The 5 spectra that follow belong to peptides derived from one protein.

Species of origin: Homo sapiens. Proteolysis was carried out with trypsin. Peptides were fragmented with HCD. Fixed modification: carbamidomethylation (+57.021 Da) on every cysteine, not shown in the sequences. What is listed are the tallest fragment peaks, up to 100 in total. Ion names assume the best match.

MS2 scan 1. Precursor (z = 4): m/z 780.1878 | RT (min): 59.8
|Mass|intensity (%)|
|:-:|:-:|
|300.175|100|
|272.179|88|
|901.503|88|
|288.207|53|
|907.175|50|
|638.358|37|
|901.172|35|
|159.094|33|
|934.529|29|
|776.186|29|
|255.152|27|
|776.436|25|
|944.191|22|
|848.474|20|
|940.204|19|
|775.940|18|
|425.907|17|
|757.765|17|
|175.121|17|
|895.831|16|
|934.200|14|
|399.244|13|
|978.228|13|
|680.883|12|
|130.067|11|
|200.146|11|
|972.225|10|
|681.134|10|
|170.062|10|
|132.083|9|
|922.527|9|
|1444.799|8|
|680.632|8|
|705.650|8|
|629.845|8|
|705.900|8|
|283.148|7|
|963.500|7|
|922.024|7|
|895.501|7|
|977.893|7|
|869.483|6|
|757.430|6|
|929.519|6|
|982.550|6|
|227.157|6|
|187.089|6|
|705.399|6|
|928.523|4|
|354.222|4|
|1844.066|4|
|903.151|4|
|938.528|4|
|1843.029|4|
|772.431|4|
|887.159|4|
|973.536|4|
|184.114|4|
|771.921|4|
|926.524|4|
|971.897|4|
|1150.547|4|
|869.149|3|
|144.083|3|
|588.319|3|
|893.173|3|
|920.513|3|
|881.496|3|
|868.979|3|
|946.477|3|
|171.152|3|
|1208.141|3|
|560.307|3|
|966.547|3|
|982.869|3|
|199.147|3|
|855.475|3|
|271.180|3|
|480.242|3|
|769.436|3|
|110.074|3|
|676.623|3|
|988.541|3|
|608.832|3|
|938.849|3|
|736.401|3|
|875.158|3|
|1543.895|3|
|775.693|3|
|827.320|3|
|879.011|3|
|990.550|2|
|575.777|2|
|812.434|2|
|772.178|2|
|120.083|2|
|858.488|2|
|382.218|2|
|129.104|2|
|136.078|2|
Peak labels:
y1+ +R 175.121
y2+ +I 288.207
y5+ +GNE 588.319
y7+ +IF 848.474
y8+ +D 963.500
y9++ +R 560.307
y10++ +R 638.358
y10+++ 425.907
y22+++ 907.175
y22++++ 680.632
y23+++ +V 940.204
y23++++ 705.399
y24+++ +L 977.893
b2+ +WL 300.175
b3+ +V 399.244
b7+ 895.501
b15+ 1843.029
b15++ 922.024
b18+++ +RRD 757.430
b22+++ 901.172
b23+++ +E 944.191
y2-NH3+ 271.180
y8-NH3+ 946.477
y10-NH3++ 629.845
y13-NH3++ 812.434
y14-NH3++ 868.979
a2+ 272.179
parent-H2O++++ 775.693
parent-NH3++++ 775.940
imm(H) 110.074
imm(F) 120.083
imm(W) 159.094
y22++++ isotope 680.883
y22++++ 2nd isotope 681.134
y23++++ isotope 705.650
y23++++ 2nd isotope 705.900
b18+++ isotope 757.765
parent-NH3++++ isotope 776.186
parent-NH3++++ 2nd isotope 776.436
b22+++ isotope 901.503
b15++ isotope 922.527
y24+++ isotope 978.228
Call: WLVPGWRLGWILIHDRRDIFGNEIR, 0.99

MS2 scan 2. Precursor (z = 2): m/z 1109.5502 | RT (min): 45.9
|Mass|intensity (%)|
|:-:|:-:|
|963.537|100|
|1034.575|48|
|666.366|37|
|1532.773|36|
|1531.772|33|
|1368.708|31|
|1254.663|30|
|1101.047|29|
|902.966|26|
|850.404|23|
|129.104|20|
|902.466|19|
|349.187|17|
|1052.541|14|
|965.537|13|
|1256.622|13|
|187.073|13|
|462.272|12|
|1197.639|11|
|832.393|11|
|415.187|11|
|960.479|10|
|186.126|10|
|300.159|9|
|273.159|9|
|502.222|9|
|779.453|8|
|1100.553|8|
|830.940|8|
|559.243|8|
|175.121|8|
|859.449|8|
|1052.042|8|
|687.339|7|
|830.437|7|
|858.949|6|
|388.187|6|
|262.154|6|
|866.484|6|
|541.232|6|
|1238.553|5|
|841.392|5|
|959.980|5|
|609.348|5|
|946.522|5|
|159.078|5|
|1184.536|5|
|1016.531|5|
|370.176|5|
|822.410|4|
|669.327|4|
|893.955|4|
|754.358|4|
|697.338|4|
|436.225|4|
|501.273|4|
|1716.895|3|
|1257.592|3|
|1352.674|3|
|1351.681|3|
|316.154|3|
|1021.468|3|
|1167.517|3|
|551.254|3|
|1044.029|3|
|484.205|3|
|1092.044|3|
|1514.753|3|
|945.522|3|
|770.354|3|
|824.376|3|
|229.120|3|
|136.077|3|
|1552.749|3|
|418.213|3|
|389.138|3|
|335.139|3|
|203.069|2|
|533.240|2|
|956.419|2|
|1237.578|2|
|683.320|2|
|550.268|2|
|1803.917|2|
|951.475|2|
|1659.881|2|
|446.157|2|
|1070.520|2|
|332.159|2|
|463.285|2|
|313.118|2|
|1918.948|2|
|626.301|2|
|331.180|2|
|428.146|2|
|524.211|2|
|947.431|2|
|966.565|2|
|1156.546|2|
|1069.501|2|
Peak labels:
y1+ +R 175.121
y2+ +S 262.154
y3+ +S 349.187
y4+ +L 462.272
y5+ +F 609.348
y6+ +G 666.366
y7+ +I 779.453
y8+ +S 866.484
y9+ +P 963.537
y10+ +A 1034.575
y11+ +Y 1197.639
y12+ +G 1254.663
y13+ +N 1368.708
y14+ +Y 1531.772
y15+ +K 1659.881
y15++ 830.437
y16+ +G 1716.895
y16++ 858.949
y17+ +S 1803.917
y17++ 902.466
y18+ +D 1918.948
y18++ 959.980
y19++ +L 1016.531
y20++ +A 1052.042
b2+ +DA 187.073
b3+ +L 300.159
b4+ +D 415.187
b5+ +S 502.222
b6+ +G 559.243
b7+ +K 687.339
b8+ +Y 850.404
b10+ +NG 1021.468
b11+ +Y 1184.536
b15+ 1552.749
y3-H2O+ 331.180
y3-NH3+ 332.159
y9-H2O+ 945.522
y13-NH3+ 1351.681
y14-NH3+ 1514.753
y17-NH3++ 893.955
y18-NH3++ 951.475
b5-H2O+ 484.205
b6-H2O+ 541.232
b7-H2O+ 669.327
b8-H2O+ 832.393
b11-NH3+ 1167.517
b12-NH3+ 1238.553
a2+ 159.078
a8+ 822.410
a11+ 1156.546
parent-H2O++ 1100.553
parent-NH3++ 1101.047
internal GK 186.126
internal DS 203.069
internal LD 229.120
internal SGK 273.159
internal LDS 316.154
internal YNG 335.139
internal DSGK 388.187
internal SGKY 436.225
imm(Y) 136.077
y15++ isotope 830.940
y16++ isotope 859.449
y17++ isotope 902.966
y18++ isotope 960.479
y20++ isotope 1052.541
y13-NH3+ isotope 1352.674
y14+ isotope 1532.773
Call: DALDSGKYNGYAPSIGFLSSR, 0.99

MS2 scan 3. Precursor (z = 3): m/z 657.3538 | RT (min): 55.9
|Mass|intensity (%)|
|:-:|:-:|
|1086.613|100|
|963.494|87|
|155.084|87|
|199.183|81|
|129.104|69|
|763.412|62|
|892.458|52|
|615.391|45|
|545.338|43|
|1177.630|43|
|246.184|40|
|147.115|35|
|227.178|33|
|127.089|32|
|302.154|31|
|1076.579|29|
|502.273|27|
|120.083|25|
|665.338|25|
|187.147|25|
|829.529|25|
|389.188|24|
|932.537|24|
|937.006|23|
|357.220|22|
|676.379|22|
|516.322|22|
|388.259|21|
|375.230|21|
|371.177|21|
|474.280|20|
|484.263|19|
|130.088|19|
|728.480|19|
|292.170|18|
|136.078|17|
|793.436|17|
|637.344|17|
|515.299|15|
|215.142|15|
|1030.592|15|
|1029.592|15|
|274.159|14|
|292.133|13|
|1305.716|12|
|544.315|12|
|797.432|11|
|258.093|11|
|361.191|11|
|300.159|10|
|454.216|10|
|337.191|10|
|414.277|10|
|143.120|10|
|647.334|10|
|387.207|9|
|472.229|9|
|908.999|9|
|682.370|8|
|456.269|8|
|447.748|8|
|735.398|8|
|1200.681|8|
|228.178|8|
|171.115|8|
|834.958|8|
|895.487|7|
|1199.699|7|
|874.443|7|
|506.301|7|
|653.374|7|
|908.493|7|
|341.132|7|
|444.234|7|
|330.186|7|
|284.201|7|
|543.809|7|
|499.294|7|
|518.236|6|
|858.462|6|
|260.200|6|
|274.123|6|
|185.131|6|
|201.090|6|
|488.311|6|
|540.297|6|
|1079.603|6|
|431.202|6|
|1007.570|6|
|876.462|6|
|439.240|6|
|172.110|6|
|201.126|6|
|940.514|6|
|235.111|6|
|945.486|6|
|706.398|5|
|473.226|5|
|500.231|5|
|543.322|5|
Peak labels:
y1+ +K 147.115
y2+ +V 246.184
y3+ +E 375.230
y4+ +I 488.311
y5+ +G 545.338
y6+ +M 676.379
y7+ +S 763.412
y8+ +E 892.458
y9+ +A 963.494
y10+ +L 1076.579
y11+ +T 1177.630
y12+ +K 1305.716
y15++ +SLY 834.958
y16++ +F 908.493
y17++ +G 937.006
b2+ +PG 155.084
b3+ +F 302.154
b4+ +S 389.188
b5+ +L 502.273
b6+ +Y 665.338
b7+ +K 793.436
b8++ +T 447.748
b9+ +L 1007.570
y1-H2O+ 129.104
y1-NH3+ 130.088
y3-H2O+ 357.220
y8-H2O+ 874.443
y9-H2O+ 945.486
b4-H2O+ 371.177
b5-H2O+ 484.263
b6-H2O+ 647.334
a2+ 127.089
a3+ 274.159
a4+ 361.191
a5+ 474.280
a6+ 637.344
internal GI-CO 143.120
internal GI 171.115
internal LA 185.131
internal TL-CO 187.147
internal AE 201.090
internal SL 201.126
internal TL 215.142
internal FS 235.111
internal GFS-H2O 274.123
internal GFS 292.133
internal YK 292.170
internal GIE 300.159
internal KTLA 414.277
internal MGIE 431.202
internal LYKT 506.301
imm(F) 120.083
imm(Y) 136.078
y16++ isotope 908.999
Call: PGFSLYKTLAESMGIEVK, 0.99

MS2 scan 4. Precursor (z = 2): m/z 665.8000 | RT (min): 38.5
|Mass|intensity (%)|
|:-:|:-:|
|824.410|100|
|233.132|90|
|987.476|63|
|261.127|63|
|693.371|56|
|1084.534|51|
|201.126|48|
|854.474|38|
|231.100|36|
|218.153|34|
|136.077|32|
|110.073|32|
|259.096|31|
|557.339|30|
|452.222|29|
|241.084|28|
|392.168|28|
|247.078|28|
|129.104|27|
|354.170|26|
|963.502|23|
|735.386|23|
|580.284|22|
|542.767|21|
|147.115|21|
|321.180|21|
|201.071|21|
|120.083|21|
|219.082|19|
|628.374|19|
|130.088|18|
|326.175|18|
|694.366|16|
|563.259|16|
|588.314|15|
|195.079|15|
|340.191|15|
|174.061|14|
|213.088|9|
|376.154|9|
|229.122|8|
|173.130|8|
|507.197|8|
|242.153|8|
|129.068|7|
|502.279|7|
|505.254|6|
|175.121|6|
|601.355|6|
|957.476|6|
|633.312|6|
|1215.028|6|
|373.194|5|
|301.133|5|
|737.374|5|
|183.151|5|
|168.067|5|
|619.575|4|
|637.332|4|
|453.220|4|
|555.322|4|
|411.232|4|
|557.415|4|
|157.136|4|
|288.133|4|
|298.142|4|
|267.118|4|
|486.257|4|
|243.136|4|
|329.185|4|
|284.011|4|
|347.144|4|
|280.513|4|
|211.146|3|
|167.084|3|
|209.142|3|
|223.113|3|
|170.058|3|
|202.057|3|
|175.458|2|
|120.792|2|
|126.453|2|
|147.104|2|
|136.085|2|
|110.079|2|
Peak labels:
y1+ +K 147.115
y3+ +SS 321.180
y4+ +M 452.222
y5+ +Q 580.284
y6+ +I 693.371
y7+ +M 824.410
y8+ +Y 987.476
y9+ +P 1084.534
y9++ 542.767
b2+ +MD 247.078
b4+ +PY 507.197
y1-H2O+ 129.104
y1-NH3+ 130.088
y5-NH3+ 563.259
a2+ 219.082
internal QMS 347.144
internal MIQ 373.194
internal DPY 376.154
internal PYM 392.168
internal PYMI 505.254
internal PYMIQ 633.312
imm(Y) 136.077
Call: MDPYMIQMSSK, 0.99

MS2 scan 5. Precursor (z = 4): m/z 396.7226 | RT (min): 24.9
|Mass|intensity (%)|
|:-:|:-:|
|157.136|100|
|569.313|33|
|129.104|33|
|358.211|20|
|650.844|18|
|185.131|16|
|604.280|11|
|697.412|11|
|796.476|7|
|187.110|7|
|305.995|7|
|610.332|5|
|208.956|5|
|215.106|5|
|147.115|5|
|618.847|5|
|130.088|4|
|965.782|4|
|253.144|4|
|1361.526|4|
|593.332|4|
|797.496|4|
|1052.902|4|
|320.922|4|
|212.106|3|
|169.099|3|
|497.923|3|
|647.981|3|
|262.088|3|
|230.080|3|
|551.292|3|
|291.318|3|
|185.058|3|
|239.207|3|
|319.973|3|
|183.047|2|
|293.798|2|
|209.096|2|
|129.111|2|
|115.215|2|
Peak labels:
y1+ +K 147.115
y3+ +PN 358.211
y5+ +PN 569.313
y6+ +K 697.412
y7+ +V 796.476
y10++ +NM(+15.99)K 593.332
y11++ +D 650.844
b2+ +AI 185.131
y1-H2O+ 129.104
y1-NH3+ 130.088
y11-CH4SO++ 618.847
a2+ 157.136
internal VD-CO 187.110
internal PN 212.106
internal VD 215.106
internal DN 230.080
internal NM(+15.99) 262.088
Call: AIVDNM(+15.99)KVKPNPNK, 0.99

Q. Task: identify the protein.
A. Tyrosine aminotransferase (TAT, P17735).

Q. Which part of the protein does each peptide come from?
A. MDPYMIQMSSK (1-11), AIVDNMKVKPNPNK (58-71), DALDSGKYNGYAPSIGFLSSR (99-119), PGFSLYKTLAESMGIEVK (167-184), WLVPGWRLGWILIHDRRDIFGNEIR (282-306).

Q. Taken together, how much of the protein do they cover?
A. 89 out of 454 residues (20%).